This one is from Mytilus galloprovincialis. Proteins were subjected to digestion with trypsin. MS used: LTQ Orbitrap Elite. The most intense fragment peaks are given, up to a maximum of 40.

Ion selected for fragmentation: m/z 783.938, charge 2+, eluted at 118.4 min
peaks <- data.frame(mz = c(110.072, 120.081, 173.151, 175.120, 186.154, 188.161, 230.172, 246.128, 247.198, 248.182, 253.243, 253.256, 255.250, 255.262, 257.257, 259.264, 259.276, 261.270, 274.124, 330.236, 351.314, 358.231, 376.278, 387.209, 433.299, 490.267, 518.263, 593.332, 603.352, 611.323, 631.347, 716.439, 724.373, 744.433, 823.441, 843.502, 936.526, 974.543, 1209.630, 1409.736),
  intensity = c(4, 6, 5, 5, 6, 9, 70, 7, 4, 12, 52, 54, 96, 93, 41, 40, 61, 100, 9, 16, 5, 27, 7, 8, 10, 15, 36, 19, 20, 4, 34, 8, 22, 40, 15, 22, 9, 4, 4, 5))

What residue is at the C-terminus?
Residue: lysine (K).

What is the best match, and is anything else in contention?
(tmt)-QC(cam)LLVMC(cam)GK(tmt)
Est. probability: 99%

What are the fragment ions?
376.278 y_1 | 433.299 y_2 | 593.332 y_3 | 724.373 y_4 | 823.441 y_5 | 936.526 y_6 | 358.231 b_1 | 518.263 b_2 | 631.347 b_3 | 744.433 b_4 | 843.502 b_5 | 974.543 b_6 | 330.236 a_1 | 490.267 a_2 | 603.352 a_3 | 716.439 a_4 | 387.209 internal C(cam)LL | 230.172 whole tag

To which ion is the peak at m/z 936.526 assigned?
The ion y_6 accounts for m/z 936.526: the last 6 residues (LVMCGK), charge 1+.